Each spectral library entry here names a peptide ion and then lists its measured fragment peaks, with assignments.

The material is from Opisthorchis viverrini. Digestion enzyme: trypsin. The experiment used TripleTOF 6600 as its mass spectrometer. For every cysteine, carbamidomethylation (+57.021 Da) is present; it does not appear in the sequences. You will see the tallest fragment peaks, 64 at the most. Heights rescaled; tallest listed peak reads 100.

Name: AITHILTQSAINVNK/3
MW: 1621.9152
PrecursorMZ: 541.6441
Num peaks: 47
101.07 23 immonium Q
129.10 17
147.08 22
157.14 13 a2
185.13 25 b2
201.12 13
212.10 13
215.13 13
235.15 13
239.12 14
261.15 17 y2
430.76 26 b8-H2O^2
474.24 34
474.28 61 y4
475.27 14
483.28 25 b9^2
533.26 14
535.64 17 precursor-H2O^3
536.31 34
587.34 78 y5
587.37 34
621.41 17 a6
649.41 40 b6
658.37 39
697.33 17
710.93 15
719.92 15 y13^2
727.41 19 y7-H2O
732.44 17 b7-H2O
745.39 42
745.42 60 y7
745.44 52
750.41 13
853.40 15
856.45 41 y8-NH3
865.48 13
878.50 13 b8
930.59 16
947.52 13 b9-H2O
948.54 9
1002.51 9
1018.57 17 b10-H2O
1036.51 9
1036.61 10
1037.60 23
1062.61 9
1621.82 100
Confidence: firm

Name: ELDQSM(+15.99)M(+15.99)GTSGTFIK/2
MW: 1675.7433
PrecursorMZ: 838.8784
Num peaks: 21
126.06 17
147.11 17 y1
260.20 17 y2
340.16 34 b3-H2O
565.34 17 y5
628.27 17
652.37 34 y6
700.28 17
807.40 17
810.44 63 y8
829.90 17
830.32 17
893.52 26
957.47 26 y9
1104.53 17
1127.55 19
1252.47 26 b12-H2O
1319.58 17 y12
1383.65 19
1519.72 54
1676.75 100 precursor
Confidence: firm

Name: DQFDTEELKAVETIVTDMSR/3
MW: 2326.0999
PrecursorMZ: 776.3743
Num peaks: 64
129.10 15
133.06 28
133.08 11
215.14 17 int(TI)
226.08 21 b2-H2O
227.06 18 b2-NH3
244.08 21
244.09 54 b2
393.19 27 y3
428.25 12 int(KAVE)
475.18 13
506.19 17 b4
508.21 25 y4
588.26 13
589.27 15 b10^2
609.28 83 y5
708.32 100 y6
708.36 79
708.38 15
739.40 10
744.85 21 b13-H2O^2
745.34 13 b13-NH3^2
758.40 11
787.40 16
821.43 39 y7
860.94 13 y15^2
886.43 12
911.47 28 y16^2
922.44 18
922.47 34 y8
922.50 13
934.43 14
968.97 31 y17^2
969.00 16
969.45 17
978.43 15
979.41 18
1033.47 17 b18^2
1033.52 18 y9-H2O
1034.00 15 y18-NH3^2
1042.49 35
1042.53 61 y18^2
1043.01 91
1051.48 25
1051.50 44 y9
1051.54 37
1150.59 15 y10
1162.61 10
1177.53 29 b10
1203.62 12 y11-H2O
1221.58 12
1221.62 33 y11
1221.66 12
1245.59 12
1276.59 12 b11
1276.66 14
1349.70 19 y12
1462.77 21 y13
1470.66 21
1488.73 15
1506.69 19 b13
1551.86 15
1591.81 19 y14
1601.77 28 b14-H2O
Confidence: firm

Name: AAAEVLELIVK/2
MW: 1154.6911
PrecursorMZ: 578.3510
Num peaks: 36
111.05 24
113.06 24
115.09 28
133.08 49
143.08 36 b2
157.13 24
173.12 36
177.11 36
201.09 40
201.13 24
221.13 36
246.17 24
339.23 24
343.22 27
359.25 24
399.24 24
414.23 24
416.20 24
463.25 27
472.35 24 y4
542.33 25
610.40 48
702.39 36
714.48 88 y6
800.90 24
813.53 52 y7
824.51 24
844.44 24
935.60 20
942.59 100 y8
971.58 36
971.66 36
1013.63 85 y9
1024.56 24
1155.60 85
1165.69 20
Confidence: firm